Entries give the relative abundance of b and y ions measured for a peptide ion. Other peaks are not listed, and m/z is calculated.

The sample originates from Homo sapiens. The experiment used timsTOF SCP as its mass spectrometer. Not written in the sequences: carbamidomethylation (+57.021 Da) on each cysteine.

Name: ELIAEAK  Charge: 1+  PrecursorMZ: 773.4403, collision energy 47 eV
218.150	63	y2
243.134	74	b2
347.193	88	y3
356.218	64	b3
418.230	69	y4
427.255	70	b4
531.314	100	y5
556.298	68	b5
627.335	59	b6
644.398	34	y6

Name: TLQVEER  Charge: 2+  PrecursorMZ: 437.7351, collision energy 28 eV
304.162	23	y2
343.198	18	b3
433.204	36	y3
532.273	98	y4
660.331	100	y5
773.415	18	y6

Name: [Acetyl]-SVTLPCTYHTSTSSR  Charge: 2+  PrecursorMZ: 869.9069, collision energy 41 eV
330.166	64	b3
443.250	88	b4
450.231	70	y4
537.263	93	y5
638.310	56	y6
775.369	50	y7
938.433	39	y8
964.444	100	b8
1039.480	51	y9
1199.511	37	y10
1202.551	47	b10
1296.564	84	y11
1390.631	47	b12

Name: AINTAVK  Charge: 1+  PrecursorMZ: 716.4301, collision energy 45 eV
246.181	94	y2
317.218	100	y3
418.266	55	y4
471.256	23	b5
532.309	38	y5
570.325	54	b6
645.393	19	y6

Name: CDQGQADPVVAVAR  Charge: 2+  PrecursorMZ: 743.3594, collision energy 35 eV
246.156	61	y2
276.065	56	b2
404.123	83	b3
416.262	100	y4
461.145	46	b4
589.203	50	b5
660.241	48	b6
711.451	34	y7
775.268	54	b7
826.478	67	y8
897.515	74	y9
1082.595	22	y11

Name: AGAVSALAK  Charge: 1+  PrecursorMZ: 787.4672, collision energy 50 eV
299.171	68	b4
386.203	56	b5
402.271	71	y4
457.241	12	b6
489.303	76	y5
570.325	44	b7
588.372	100	y6
641.362	86	b8

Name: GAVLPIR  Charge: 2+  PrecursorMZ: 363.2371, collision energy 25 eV
228.134	26	b3
288.203	43	y2
385.256	100	y3
498.340	78	y4
597.408	97	y5